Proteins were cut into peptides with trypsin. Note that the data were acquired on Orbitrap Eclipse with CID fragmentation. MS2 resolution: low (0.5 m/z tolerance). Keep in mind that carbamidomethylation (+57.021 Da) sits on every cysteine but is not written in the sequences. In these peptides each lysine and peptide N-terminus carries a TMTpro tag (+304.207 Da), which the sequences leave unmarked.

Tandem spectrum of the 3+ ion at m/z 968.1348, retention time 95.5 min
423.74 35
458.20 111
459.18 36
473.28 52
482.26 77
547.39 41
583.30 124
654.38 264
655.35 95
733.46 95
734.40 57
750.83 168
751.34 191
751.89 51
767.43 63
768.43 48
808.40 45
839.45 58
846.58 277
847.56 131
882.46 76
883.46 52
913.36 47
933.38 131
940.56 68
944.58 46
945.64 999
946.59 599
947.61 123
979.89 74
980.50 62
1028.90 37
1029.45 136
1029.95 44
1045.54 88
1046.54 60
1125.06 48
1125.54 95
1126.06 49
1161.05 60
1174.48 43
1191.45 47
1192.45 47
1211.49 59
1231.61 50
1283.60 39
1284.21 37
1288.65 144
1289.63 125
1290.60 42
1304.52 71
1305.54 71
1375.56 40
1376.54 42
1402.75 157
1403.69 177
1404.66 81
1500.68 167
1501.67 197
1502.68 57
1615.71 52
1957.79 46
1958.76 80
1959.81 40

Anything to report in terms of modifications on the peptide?
No modifications to list.

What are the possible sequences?
EIWIVPDMNPDGGEYDIATGSYR (confidence 99%)

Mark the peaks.
- y4, 482.26
- y5, 583.30
- y6, 654.38
- y7, 767.43
- y8, 882.46
- y9, 1045.54
- y10, 1174.48
- y11, 1231.61
- y13, 1403.69
- y14, 1500.68
- y14 2+, 750.83
- y18, 1957.79
- y19 2+, 1028.90
- b2, 547.39
- b3, 733.46
- b4, 846.58
- b5, 945.64
- b9, 1402.75
- b17 2+, 1125.54
- y12 or b8, 1288.65
- y6 13C, 655.35
- b3 13C, 734.40
- b4 13C, 847.56
- y8 13C, 883.46
- b5 13C, 946.59
- y9 13C, 1046.54
- y13 13C, 1404.66

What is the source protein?
Zinc carboxypeptidase (KY5_5133c, A0A291QEK4), residues 222 to 244.

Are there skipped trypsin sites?
No, none.